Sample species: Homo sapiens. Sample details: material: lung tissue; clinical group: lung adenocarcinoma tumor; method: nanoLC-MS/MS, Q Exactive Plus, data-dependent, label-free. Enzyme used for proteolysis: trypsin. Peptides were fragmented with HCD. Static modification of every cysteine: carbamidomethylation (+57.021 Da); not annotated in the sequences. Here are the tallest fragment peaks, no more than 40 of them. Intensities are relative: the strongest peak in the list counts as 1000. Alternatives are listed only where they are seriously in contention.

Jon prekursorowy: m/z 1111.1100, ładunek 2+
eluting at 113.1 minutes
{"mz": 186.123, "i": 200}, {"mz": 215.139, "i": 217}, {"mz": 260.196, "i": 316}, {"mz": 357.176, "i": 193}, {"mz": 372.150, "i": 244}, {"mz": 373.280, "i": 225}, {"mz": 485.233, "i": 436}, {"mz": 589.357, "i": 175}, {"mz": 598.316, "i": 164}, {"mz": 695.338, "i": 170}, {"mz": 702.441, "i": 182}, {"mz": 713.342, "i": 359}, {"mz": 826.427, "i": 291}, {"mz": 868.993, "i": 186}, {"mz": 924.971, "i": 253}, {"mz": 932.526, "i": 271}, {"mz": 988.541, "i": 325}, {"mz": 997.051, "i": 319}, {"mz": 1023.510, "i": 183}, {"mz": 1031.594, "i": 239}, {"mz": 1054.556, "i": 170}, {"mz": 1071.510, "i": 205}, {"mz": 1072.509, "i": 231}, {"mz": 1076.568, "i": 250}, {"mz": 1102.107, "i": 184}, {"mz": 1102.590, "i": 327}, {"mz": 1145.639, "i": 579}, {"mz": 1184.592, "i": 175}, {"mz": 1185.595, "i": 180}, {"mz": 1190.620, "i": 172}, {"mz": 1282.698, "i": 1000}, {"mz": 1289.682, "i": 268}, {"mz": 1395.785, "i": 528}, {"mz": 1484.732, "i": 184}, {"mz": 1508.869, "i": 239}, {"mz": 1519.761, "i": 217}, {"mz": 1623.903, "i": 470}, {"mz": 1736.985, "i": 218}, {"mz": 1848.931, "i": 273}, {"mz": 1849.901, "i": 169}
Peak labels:
y2 260.196
y3 373.280
y5 589.357
y6 702.441
y8 932.526
y9 1031.594
y10 1145.639
y11 1282.698
y12 1395.785
y13 1508.869
y14 1623.903
y15 1736.985
y15^2 868.993
y18^2 997.051
y19^2 1054.556
b3 357.176
b5 485.233
b6 598.316
b7 713.342
b8 826.427
b10 1076.568
b11 1190.620
b12 1289.682
b14 1519.761
b17 1848.931
b17^2 924.971
y18-NH3^2 988.541
b7-H2O 695.338
precursor-H2O^2 1102.107
precursor-NH3^2 1102.590
int. LT 215.139
int. DQGA 372.150
Suggested sequence: IDQGAIDLLHNVTELTDLLK
P(correct): 99%
Chemical formula: C98H165N25O33
Calculated mass: 2220.2002 Da
Explained intensity: 86%
Bonds covered: 15 of 19
Order not fixed by the main ion series: G4-A5, T13-E14, T16-D17, L19-K20